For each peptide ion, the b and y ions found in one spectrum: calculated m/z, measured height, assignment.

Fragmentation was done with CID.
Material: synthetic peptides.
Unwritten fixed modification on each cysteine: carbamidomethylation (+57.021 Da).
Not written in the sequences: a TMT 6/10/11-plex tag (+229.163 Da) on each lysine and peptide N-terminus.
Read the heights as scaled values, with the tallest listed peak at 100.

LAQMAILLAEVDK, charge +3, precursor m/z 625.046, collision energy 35
376.276	33	y1
452.271	3	y6++
491.303	100	y2
508.813	1	y7++
542.350	90	b3
590.371	36	y3
600.874	1	y9++
719.414	26	y4
744.428	2	b5
790.451	13	y5
857.512	10	b6
903.535	2	y6
970.596	8	b7
1083.680	4	b8
1154.717	1	b9

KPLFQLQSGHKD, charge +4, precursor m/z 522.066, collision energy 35
294.218	30	b1++
314.684	19	y3++
342.744	2	b2++
343.195	8	y4++
381.210	2	y8+++
386.711	16	y5++
399.286	32	b3++
430.233	2	y9+++
450.740	5	y6++
472.820	28	b4++
491.303	57	y2
500.279	20	y11+++
532.320	24	b10+++
536.850	100	b5++
571.312	8	y8++
587.428	14	b1
593.392	63	b6++
628.362	17	y3
644.846	41	y9++
651.406	6	b11+++
657.421	48	b7++
684.481	3	b2
685.383	18	y4
701.388	23	y10++
729.448	37	b9++
749.914	38	y11++
772.415	29	y5
797.565	3	b3
900.474	3	y6
944.633	2	b4
1013.558	2	y7

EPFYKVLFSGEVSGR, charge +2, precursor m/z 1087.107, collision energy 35
359.213	10	b1
418.241	6	y4
456.266	2	b2
603.334	4	b3
604.305	5	y6
668.407	3	b7++
691.337	9	y7
704.411	4	y11++
741.942	4	b8++
766.397	4	b4
785.458	2	b9++
785.943	6	y12++
813.968	2	b10++
838.405	13	y8
859.477	2	y13++
878.490	8	b11++
908.004	100	y14++
928.024	6	b12++
951.489	15	y9
971.540	6	b13++
1000.051	8	b14++
1050.558	14	y10
1123.655	11	b5
1222.724	10	b6
1335.808	11	b7
1407.816	8	y11
1482.876	8	b8
1569.908	3	b9
1570.879	7	y12
1717.948	1	y13
1755.972	8	b11
1815.000	39	y14
1855.041	3	b12
1942.073	1	b13
1999.094	6	b14

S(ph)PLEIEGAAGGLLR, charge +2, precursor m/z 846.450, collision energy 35
397.169	35	b1
458.309	3	y4
515.330	6	y5
586.367	7	y6
607.305	6	b3
648.370	1	y13++
657.404	4	y7
714.426	30	y8
736.348	20	b4
849.432	2	b5
956.552	33	y10
978.475	12	b6
1035.496	2	b7
1085.595	13	y11
1106.533	6	b8
1177.570	4	b9
1198.679	2	y12
1234.592	1	b10
1291.613	1	b11
1295.732	100	y13
1404.697	2	b12
1517.781	3	b13

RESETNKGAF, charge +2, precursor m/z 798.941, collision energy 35
386.271	14	b1
433.750	2	y6++
498.272	3	y7++
515.314	11	b2
541.788	2	y8++
602.346	8	b3
606.309	1	y9++
651.403	22	y4
652.372	40	b7++
680.883	46	b8++
716.401	100	b9++
731.389	32	b4
765.446	16	y5
832.436	4	b5
866.493	44	y6
946.479	12	b6
995.536	5	y7
1082.568	21	y8
1211.611	23	y9

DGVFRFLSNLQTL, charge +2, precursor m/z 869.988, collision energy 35
345.197	14	b1
402.219	2	b2
476.266	1	b6++
501.287	5	b3
532.808	3	b7++
576.324	2	b8++
619.848	2	y10++
633.346	18	b9++
648.355	3	b4
689.888	19	b10++
753.917	100	b11++
788.451	2	y7
804.457	90	b5
935.520	2	y8
951.525	2	b6
1064.609	8	b7
1091.621	3	y9
1151.641	3	b8
1238.689	5	y10
1265.684	5	b9
1378.768	10	b10
1394.779	18	y12
1506.827	4	b11

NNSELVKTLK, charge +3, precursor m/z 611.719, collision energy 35
188.642	2	y1++
344.213	16	b1
376.276	53	y1
458.256	14	b2
474.336	54	y4++
489.360	27	y2
523.871	34	y5++
545.288	12	b3
580.413	100	y6++
590.407	63	y3
622.374	41	b7++
644.934	20	y7++
672.898	34	b8++
674.331	49	b4
688.450	22	y8++
729.440	34	b9++
745.471	44	y9++
787.415	31	b5
886.483	27	b6
947.665	16	y4
1046.734	5	y5
1159.818	2	y6
1243.741	1	b7

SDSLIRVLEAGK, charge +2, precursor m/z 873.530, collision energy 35
376.276	5	y1
432.229	11	b2
433.297	7	y2
501.319	1	y7++
504.334	19	y3
519.261	3	b3
614.403	3	y9++
621.866	4	b9++
632.345	5	b4
633.377	7	y4
657.919	100	y10++
685.896	3	b11++
715.432	4	y11++
745.429	5	b5
746.461	10	y5
845.529	16	y6
901.530	4	b6
1000.599	2	b7
1001.630	4	y7
1113.683	3	b8
1114.715	3	y8
1242.725	13	b9
1313.763	3	b10
1314.831	13	y10
1370.784	4	b11

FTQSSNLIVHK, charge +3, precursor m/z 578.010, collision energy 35
257.171	34	y2++
306.705	20	y3++
363.247	9	y4++
376.276	63	y1
377.239	13	b1
419.789	3	y5++
476.811	3	y6++
478.286	6	b2
513.335	100	y2
520.327	4	y7++
563.843	12	y8++
606.345	11	b3
612.403	79	y3
627.872	1	y9++
678.396	16	y10++
693.377	7	b4
725.487	20	y4
780.409	7	b5
838.571	2	y5
894.452	35	b6
1007.536	33	b7
1120.620	16	b8
1219.688	13	b9

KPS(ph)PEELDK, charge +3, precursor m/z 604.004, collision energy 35
188.642	2	y1++
294.218	46	b1++
342.744	4	b2++
376.276	64	y1
426.243	22	b3++
431.740	2	y5++
474.770	2	b4++
480.266	13	y6++
491.303	19	y2
539.291	20	b5++
563.765	11	y7++
587.428	35	b1
612.292	5	y8++
660.354	8	b7++
717.868	13	b8++
733.429	21	y4
851.479	1	b3
862.472	2	y5
959.525	100	y6
1126.523	5	y7
1223.576	9	y8

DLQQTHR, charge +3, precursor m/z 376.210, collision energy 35
156.593	2	y2++
175.119	17	y1
207.116	4	y3++
271.146	5	y4++
312.178	21	y2
335.175	4	y5++
345.197	100	b1
391.717	14	y6++
413.226	43	y3
458.281	43	b2
476.756	21	b6++
541.284	39	y4
586.340	25	b3
714.398	3	b4
815.446	2	b5